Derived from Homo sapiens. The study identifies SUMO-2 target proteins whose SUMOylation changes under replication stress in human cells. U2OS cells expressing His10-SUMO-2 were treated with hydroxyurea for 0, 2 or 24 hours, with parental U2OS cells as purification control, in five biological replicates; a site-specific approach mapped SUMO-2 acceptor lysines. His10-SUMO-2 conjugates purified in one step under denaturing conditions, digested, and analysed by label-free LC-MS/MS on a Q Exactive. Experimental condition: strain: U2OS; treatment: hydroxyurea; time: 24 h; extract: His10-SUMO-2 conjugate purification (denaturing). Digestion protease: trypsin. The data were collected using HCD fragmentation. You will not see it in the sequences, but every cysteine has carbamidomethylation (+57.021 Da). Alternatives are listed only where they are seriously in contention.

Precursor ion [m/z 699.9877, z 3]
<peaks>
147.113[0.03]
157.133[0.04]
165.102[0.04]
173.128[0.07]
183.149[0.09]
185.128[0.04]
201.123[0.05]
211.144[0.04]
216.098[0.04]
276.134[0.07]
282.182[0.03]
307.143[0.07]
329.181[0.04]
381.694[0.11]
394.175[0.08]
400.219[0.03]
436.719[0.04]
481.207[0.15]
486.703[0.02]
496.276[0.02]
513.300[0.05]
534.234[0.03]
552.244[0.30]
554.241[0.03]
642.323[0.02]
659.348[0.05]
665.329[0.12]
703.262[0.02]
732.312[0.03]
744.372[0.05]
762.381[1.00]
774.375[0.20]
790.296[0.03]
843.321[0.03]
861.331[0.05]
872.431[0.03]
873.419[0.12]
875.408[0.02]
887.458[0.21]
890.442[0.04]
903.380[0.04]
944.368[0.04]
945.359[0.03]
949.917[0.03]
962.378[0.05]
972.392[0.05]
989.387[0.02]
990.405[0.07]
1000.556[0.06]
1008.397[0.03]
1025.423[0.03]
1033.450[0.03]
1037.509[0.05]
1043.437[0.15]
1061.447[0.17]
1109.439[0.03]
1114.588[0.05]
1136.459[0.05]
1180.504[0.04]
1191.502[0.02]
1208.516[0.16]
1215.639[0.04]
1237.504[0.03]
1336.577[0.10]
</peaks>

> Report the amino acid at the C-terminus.
Lysine (K).

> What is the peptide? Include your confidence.
VTFCSHGNSAFQPIASSCK
ID confidence: 0.99

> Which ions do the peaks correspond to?
147.113 y1+
307.143 y2+
394.175 y3+
481.207 y4+
552.244 y5+
665.329 y6+
762.381 y7+
381.694 y7++
890.442 y8+
1037.509 y9+
201.123 b2+
732.312 b6+
903.380 b8+
990.405 b9+
1061.447 b10+
1208.516 b11+
1336.577 b12+
534.234 y5-H2O+
744.372 y7-H2O+
872.431 y8-H2O+
873.419 y8-NH3+
436.719 y8-H2O++
972.392 b9-H2O+
486.703 b9-H2O++
1043.437 b10-H2O+
173.128 a2+
1033.450 a10+
183.149 int. PI-CO
211.144 int. PI
276.134 int. FQ
282.182 int. PIA
Likely co-fragmented peptide: ALTNLIDQQQQK (2+, m/z 700.38): b2+ 185.128, b4+ 400.219, b5+ 513.300, y5+ 659.348, y6+ 774.375, y7+ 887.458, y9+ 1114.588, y10+ 1215.639